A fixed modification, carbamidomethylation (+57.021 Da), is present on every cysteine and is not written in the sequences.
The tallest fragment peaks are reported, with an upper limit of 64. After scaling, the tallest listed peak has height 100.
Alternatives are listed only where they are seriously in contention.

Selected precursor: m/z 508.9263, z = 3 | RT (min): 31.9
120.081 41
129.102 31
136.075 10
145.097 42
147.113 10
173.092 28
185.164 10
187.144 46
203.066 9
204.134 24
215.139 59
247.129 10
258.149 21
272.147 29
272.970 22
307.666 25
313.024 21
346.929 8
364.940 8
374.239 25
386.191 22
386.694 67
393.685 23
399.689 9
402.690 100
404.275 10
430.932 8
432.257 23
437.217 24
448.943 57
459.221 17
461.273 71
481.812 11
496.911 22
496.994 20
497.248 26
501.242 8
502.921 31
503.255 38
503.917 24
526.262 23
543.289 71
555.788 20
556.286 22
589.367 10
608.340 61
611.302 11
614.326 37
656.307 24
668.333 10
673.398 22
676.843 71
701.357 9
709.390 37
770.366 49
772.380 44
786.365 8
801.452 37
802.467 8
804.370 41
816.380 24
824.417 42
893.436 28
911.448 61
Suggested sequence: KTANQASDTFSGIGK (prob. 0.99)
Modified residues: none; Molecular formula: C64H105N19O24; Monoisotopic mass: 1523.7580 Da; Mass error: -0.6 ppm; From protein: Adipogenesis regulatory factor (ADIRF, Q15847); Residues: 56-70; Taxon: Homo sapiens
Interpreted peaks:
mz,ion
543.289,b5+
461.273,y5+
608.340,y6+
911.448,y9+
824.417,y8+
120.081,immonium F
503.255,precursor-NH3+++
709.390,y7+
614.326,b6+
502.921,precursor-H2O+++
129.102,y1-H2O+
272.147,b5++
893.436,y9-H2O+
307.666,b6++
374.239,y4+
816.380,b8+
204.134,y2+
526.262,b5-NH3+
459.221,b9++
147.113,y1+
701.357,b7+
399.689,b8-H2O++

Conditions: Source species: Homo sapiens. Ion dissociation was performed by HCD.